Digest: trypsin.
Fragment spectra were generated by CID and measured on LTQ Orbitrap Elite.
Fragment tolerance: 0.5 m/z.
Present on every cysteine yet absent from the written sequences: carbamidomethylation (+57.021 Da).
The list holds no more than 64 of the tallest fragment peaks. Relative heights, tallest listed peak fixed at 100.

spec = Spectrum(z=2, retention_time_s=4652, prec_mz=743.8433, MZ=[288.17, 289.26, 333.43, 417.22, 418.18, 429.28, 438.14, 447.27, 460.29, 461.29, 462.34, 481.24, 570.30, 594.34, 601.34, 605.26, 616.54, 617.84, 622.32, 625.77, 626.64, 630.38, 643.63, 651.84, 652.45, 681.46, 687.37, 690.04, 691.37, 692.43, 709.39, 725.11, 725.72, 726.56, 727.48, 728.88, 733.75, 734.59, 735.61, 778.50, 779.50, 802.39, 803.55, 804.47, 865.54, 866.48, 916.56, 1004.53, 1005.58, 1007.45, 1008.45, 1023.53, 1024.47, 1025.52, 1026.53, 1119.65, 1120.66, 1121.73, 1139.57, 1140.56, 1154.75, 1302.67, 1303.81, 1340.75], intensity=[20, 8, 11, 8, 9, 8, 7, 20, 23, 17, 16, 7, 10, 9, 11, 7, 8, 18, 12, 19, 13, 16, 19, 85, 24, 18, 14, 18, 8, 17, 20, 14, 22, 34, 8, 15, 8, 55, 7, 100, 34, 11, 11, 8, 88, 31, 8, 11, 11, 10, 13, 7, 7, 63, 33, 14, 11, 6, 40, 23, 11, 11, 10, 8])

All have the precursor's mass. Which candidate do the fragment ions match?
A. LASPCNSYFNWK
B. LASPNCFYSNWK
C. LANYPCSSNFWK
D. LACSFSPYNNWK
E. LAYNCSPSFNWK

Pick E, LAYNCSPSFNWK. How many b and y ions does each candidate match? 9 for A, 9 for B, 11 for C, 7 for D and 17 for E.

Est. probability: 0.99
Peak annotations: y2+ at 333.43, y3-H2O+ at 429.28, y3+ at 447.27, b4+ at 462.34, y9++ at 570.30, y4+ at 594.34, b5-NH3+ at 605.26, b5+ at 622.32, y10++ at 651.84, y5+ at 681.46, y11++ at 687.37, b6-H2O+ at 691.37, b6-NH3+ at 692.43, b6+ at 709.39, prec-H2O++ at 734.59, y6+ at 778.50, y6+ isotope at 779.50, y7+ at 865.54, y7+ isotope at 866.48, b9-NH3+ at 1023.53, y8+ at 1025.52, y8+ isotope at 1026.53, y9+ at 1139.57, y9+ isotope at 1140.56, y10+ at 1302.67, y10+ isotope at 1303.81, b11+ at 1340.75